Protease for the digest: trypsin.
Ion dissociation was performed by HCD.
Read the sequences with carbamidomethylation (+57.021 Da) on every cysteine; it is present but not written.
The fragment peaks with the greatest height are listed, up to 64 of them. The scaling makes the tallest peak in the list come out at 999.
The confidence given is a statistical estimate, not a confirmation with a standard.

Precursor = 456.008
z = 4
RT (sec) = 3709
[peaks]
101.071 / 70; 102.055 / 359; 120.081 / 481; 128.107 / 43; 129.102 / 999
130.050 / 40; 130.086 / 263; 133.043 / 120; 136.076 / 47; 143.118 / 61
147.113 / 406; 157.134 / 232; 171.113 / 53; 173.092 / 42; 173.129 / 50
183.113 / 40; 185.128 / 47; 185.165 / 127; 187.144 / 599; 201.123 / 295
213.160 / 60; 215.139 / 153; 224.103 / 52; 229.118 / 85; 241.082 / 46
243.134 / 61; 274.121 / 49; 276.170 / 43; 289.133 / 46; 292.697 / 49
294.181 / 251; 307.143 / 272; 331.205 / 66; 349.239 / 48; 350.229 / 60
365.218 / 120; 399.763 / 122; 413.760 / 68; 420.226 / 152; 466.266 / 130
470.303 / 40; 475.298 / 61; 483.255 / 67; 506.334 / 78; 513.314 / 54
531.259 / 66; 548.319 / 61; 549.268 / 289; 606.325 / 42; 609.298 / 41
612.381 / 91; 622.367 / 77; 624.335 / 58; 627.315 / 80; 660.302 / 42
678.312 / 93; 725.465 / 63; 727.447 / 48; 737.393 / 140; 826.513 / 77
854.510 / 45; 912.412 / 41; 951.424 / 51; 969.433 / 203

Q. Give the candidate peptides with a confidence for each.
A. TIKREVVLEEGTTAFK (firm, 99%)

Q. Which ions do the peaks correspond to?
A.
129.102	y1-18
187.144	a2
120.081	imm. F
147.113	y1
102.055	imm. E
130.086	y1-17
294.181	y2
215.139	b2
466.266	y4
365.218	y3
826.513	b7
413.760	b7^2
624.335	y6
513.314	internal KREV
727.447	b6
276.170	y2-18
606.325	y6-18
183.113	y3^2
470.303	b8^2
Likely interfering peptide: IGVKGSFEELCK [z=3] - b2 171.113, y2 307.143, y3 420.226, y4 549.268, y5 678.312, y7 912.412, y8 969.433